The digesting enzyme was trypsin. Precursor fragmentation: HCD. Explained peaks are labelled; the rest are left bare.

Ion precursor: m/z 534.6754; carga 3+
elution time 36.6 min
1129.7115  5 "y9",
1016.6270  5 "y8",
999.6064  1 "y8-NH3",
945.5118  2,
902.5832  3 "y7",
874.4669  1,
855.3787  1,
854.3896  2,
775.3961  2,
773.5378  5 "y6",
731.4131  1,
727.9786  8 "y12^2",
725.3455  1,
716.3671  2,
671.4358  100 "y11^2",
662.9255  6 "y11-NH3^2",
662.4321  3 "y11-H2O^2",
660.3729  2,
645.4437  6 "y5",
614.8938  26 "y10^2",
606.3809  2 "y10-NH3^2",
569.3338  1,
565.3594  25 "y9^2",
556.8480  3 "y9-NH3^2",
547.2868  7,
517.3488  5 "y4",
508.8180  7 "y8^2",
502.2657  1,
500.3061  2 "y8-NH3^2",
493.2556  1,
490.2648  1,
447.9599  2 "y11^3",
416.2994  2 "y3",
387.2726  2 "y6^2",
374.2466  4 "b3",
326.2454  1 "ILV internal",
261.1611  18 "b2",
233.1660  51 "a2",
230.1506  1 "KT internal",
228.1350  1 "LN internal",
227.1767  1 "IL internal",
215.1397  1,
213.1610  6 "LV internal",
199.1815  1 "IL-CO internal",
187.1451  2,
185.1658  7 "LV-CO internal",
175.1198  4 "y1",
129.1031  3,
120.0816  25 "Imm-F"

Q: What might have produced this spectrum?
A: FILVLNEKKTKIR
Estimated probability: 99%